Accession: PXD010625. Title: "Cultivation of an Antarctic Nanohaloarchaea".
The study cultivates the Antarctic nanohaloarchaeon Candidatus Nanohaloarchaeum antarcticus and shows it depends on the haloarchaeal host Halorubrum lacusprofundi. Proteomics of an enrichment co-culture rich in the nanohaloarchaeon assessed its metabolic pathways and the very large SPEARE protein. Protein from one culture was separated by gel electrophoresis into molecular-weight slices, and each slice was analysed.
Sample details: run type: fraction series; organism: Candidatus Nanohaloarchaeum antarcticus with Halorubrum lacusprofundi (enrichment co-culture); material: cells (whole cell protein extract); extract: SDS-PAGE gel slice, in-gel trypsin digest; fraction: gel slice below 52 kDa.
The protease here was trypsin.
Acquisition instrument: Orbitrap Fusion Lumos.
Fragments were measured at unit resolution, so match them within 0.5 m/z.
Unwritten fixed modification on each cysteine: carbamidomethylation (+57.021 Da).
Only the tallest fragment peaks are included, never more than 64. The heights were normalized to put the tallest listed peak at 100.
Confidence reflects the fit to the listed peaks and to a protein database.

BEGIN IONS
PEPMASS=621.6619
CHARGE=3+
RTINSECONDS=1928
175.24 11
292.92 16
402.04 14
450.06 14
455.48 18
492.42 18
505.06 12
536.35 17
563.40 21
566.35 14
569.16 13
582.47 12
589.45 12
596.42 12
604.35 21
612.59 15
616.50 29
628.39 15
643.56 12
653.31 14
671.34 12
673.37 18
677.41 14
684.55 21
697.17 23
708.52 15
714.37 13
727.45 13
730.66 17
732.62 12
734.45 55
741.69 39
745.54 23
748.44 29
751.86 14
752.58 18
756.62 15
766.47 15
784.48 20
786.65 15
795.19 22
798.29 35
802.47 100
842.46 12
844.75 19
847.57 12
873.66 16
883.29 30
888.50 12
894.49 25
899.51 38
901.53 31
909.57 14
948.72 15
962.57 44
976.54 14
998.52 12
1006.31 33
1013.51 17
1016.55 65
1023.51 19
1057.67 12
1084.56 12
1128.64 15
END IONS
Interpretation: VHAALANGLDVGERVADGV 99%
Mods: none
Molecular formula: C79H131N25O27
Precursor error: -0.4 ppm
Intensity explained: 33%
Bond coverage: 9 of 18
Marked peaks: 175.24 -> y2, 492.42 -> b5, 563.40 -> b6, 677.41 -> b7, 727.45 -> y7-H2O, 734.45 -> b8, 745.54 -> y7, 784.48 -> y8-H2O, 802.47 -> y8, 847.57 -> b9, 873.66 -> b18^2 or y18-H2O^2, 901.53 -> y9, 962.57 -> b10, 1016.55 -> y10